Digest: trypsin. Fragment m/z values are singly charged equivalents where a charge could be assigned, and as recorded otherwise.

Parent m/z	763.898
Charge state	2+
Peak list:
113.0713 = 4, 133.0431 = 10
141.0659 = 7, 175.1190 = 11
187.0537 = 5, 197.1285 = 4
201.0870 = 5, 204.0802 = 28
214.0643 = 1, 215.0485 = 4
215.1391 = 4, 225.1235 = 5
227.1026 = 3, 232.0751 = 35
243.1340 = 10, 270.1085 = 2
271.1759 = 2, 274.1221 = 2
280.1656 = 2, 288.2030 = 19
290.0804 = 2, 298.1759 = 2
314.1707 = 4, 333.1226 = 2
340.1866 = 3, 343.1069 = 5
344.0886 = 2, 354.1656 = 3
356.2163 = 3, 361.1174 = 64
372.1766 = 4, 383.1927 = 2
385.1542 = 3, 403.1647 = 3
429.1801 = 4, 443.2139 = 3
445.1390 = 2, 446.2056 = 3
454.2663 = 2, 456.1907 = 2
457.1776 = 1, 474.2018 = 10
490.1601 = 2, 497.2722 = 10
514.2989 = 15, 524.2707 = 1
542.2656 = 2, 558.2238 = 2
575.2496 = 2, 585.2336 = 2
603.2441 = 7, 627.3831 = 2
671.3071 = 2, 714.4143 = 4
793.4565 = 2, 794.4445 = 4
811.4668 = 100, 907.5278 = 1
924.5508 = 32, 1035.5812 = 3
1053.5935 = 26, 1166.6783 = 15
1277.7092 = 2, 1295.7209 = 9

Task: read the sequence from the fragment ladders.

With a charge of 2+, the precursor at m/z 763.898 amounts to 1525.781 Da as a neutral molecule.

Beginning at water plus a proton (19.018), read the y ions from the C-terminus:
y1 175.1190: +156.1012 = R
y2 288.2030: +113.0840 = L/I
y4 514.2989: +226.0959 = a gap that fits E + P (order open)
y5 627.3831: +113.0842 = L/I
y6 714.4143: +87.0312 = S
y7 811.4668: +97.0525 = P
y8 924.5508: +113.0840 = L/I
y9 1053.5935: +129.0427 = E
y10 1166.6783: +113.0848 = L/I
y11 1295.7209: +129.0426 = E
From the final y ion to the whole peptide (MH+): 231.07 = a gap that fits A + C(+57.02) (order open)

b series from the N-terminal end, starting value H+ (1.007):
b2 232.0751: +231.0678 = a gap that fits A + C(+57.02) (order open)
b3 361.1174: +129.0423 = E
b4 474.2018: +113.0844 = L/I
b5 603.2441: +129.0423 = E

From these steps alone: [231.0678]ELELPSL[226.0959]LR. Each L may be isoleucine.

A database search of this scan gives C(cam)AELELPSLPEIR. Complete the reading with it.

231.0678: C(cam)A, 231.068 by calculation
226.0959: PE, 226.095 by calculation
Its calculated mass is 1525.781 Da, and the precursor gives 1525.781.

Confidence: 0.99
Fragment annotation: [(811.4668, "y7"), (361.1174, "b3"), (232.0751, "b2"), (924.5508, "y8"), (204.0802, "a2"), (1053.5935, "y9"), (288.2030, "y2"), (1166.6783, "y10"), (514.2989, "y4"), (175.1190, "y1"), (243.1340, "int. EL"), (474.2018, "b4"), (133.0431, "a1"), (497.2722, "y4-NH3"), (1295.7209, "y11"), (603.2441, "b5"), (343.1069, "b3-H2O"), (201.0870, "int. AE"), (225.1235, "int. EL-H2O"), (714.4143, "y6"), (314.1707, "int. AEL"), (215.1391, "int. EL-CO"), (372.1766, "int. ELE"), (794.4445, "y7-NH3"), (340.1866, "int. ELP"), (1035.5812, "y9-H2O"), (354.1656, "int. ELE-H2O"), (227.1026, "int. PE"), (446.2056, "a4"), (443.2139, "int. AELE"), (356.2163, "int. LEL"), (456.1907, "b4-H2O"), (271.1759, "y2-NH3"), (627.3831, "y5"), (280.1656, "int. LPS-H2O"), (1277.7092, "y11-H2O"), (333.1226, "a3"), (575.2496, "a5"), (585.2336, "b5-H2O"), (793.4565, "y7-H2O"), (454.2663, "y8-NH3++"), (298.1759, "int. LPS"), (524.2707, "int. PSLPE"), (214.0643, "b2-H2O"), (907.5278, "y8-NH3")]